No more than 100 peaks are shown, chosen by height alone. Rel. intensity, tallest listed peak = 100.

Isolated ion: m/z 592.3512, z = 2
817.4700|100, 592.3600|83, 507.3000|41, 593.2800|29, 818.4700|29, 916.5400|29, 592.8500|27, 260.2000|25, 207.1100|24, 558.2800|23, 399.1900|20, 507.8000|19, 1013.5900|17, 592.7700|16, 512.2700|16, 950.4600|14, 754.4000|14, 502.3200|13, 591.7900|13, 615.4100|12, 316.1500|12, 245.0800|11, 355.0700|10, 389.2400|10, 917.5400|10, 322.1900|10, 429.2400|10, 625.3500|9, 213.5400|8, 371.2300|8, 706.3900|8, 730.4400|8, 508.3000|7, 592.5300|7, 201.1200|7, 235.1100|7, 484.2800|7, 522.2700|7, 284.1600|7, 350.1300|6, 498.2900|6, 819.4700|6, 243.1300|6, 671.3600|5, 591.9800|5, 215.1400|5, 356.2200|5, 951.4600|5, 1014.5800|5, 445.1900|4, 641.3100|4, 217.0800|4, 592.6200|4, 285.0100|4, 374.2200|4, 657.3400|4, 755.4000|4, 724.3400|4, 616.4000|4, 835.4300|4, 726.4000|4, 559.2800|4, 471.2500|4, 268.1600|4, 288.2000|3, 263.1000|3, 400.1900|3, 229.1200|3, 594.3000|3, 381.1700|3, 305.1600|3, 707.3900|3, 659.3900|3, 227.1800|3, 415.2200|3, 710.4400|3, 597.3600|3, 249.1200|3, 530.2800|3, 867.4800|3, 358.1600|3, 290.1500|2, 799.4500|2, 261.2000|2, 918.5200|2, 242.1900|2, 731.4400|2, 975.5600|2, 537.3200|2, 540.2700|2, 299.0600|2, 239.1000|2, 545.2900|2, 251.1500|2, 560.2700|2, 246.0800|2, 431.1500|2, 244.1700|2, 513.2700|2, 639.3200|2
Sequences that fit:
  VAPVSDIIEIK - 0.99
Modified residues: none
Chemical formula: C54H94N12O17
Calculated monoisotopic mass: 1182.6860 Da
Mass error: +1.6 ppm
Explained intensity: 45%
Bonds covered: 8 of 10
Residues the ladder does not order: V1-A2, I10-K11
Fragment matches:
ion	m/z
int(DI)	229.12
y_2	260.20
int(PVS)	284.16
int(SDI)	316.15
int(IIE)	356.22
y_3-H2O	371.23
y_3	389.24
int(PVSD)	399.19
int(PVSD) isotope	400.19
int(VSDI)	415.22
int(DIIE)	471.25
y_9-H2O 2+	498.29
y_4	502.32
y_9 2+	507.30
y_9 2+ isotope	507.80
y_9 2+ 2nd isotope	508.30
int(PVSDI)	512.27
int(PVSDI) isotope	513.27
y_5	615.41
y_6	730.44
y_6 isotope	731.44
y_7-H2O	799.45
y_7	817.47
y_7 isotope	818.47
y_7 2nd isotope	819.47
y_8	916.54
y_8 isotope	917.54
y_9	1013.59

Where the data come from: The origin of the sample is Rattus norvegicus. Primary rat hepatocyte proteins digested and analysed by LC-MS/MS on a Q Exactive HF-X to identify 3-OH-NBP-modified Cys, Lys and Ser sites. Enzyme used for proteolysis: trypsin. Spectra were acquired on Q Exactive HF-X.